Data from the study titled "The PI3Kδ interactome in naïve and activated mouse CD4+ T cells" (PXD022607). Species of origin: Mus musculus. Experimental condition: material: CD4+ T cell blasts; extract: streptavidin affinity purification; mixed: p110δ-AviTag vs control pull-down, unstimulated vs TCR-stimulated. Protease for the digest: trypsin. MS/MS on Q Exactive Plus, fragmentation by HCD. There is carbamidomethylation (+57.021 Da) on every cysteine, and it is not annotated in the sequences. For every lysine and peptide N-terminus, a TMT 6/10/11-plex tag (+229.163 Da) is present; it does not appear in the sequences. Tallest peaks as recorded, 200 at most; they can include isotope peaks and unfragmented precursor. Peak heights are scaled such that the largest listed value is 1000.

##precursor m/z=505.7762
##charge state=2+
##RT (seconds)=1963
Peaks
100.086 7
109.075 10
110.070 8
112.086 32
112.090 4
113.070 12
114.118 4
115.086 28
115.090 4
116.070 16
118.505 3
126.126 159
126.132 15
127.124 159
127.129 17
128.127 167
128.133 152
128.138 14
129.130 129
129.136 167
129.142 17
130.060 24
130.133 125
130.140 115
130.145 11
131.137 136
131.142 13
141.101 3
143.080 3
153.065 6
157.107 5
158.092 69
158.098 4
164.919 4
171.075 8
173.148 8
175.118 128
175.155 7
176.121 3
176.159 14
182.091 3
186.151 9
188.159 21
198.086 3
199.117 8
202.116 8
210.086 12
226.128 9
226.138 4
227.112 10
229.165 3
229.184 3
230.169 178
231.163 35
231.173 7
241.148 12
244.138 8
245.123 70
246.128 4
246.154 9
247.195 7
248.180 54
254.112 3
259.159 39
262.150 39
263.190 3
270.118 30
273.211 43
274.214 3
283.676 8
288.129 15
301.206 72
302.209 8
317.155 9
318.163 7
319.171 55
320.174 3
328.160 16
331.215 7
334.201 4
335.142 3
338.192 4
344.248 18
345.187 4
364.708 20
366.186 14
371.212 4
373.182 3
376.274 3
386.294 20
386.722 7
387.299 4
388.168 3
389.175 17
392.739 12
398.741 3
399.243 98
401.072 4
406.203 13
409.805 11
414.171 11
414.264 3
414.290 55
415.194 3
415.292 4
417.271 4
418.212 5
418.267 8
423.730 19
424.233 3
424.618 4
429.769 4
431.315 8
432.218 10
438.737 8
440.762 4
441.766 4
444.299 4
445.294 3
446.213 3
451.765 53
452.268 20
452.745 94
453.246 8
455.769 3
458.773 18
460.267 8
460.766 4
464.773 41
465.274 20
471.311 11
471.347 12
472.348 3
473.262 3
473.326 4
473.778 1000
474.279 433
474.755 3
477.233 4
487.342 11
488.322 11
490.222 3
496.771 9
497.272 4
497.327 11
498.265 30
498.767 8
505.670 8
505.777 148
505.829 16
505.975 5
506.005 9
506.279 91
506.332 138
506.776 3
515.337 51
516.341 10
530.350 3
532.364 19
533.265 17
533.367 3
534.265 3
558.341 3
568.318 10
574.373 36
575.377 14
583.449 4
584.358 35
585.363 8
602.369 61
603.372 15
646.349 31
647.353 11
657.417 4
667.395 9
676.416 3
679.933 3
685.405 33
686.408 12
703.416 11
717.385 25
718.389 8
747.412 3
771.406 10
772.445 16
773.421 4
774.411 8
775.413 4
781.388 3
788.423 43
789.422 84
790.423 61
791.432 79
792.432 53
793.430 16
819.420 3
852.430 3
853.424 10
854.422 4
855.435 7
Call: ALTSM[+15.9949]SR (confidence 99%)
Formula: C38[13C]4H76N11[15N]O14S
Precursor mass error: -5.0 ppm
Intensity explained: 67%
Bond coverage: 6 of 6
Residues the ladder does not order: none
What each peak is: y1 +R = 175.118; y2 +S = 262.150; b1 +A = 301.206; b2 +L = 414.290; b3 +T = 515.337; b4 +S = 602.369; y1-H2O = 157.107; y1-NH3 = 158.092; y2-H2O = 244.138; y2-NH3 = 245.123; y3-CH4SO = 345.187; y4-CH4SO = 432.218; y5-CH4SO = 533.265; y6-CH4SO = 646.349; b3-H2O = 497.327; b4-H2O = 584.358; b5-CH4SO = 685.405; a1 = 273.211; a2 = 386.294; a3 = 487.342; a4 = 574.373; prec-CH4SO^2 = 473.778; prec-H2O^2 = 496.771; prec^2 = 505.777; imm R-NH3 = 112.086; intact tag = 230.169; reporter ion = 126.126; reporter ion = 126.132; reporter ion = 127.124; reporter ion = 127.129; reporter ion = 128.127; reporter ion = 128.133; reporter ion = 128.138; reporter ion = 129.130; reporter ion = 129.136; reporter ion = 129.142; reporter ion = 130.133; reporter ion = 130.140; reporter ion = 130.145; reporter ion = 131.137; reporter ion = 131.142; y1 iso1 = 176.121; intact tag iso1 = 231.173; y2-NH3 iso1 = 246.128; a1 iso1 = 274.214; b1 iso1 = 302.209; a2 iso1 = 387.299; b2 iso1 = 415.292; prec-CH4SO^2 iso1 = 474.279; prec-H2O^2 iso1 = 497.272; b3 iso1 = 516.341; y5-CH4SO iso1 = 534.265; a4 iso1 = 575.377; b4-H2O iso1 = 585.363; b4 iso1 = 603.372; y6-CH4SO iso1 = 647.353; b5-CH4SO iso1 = 686.408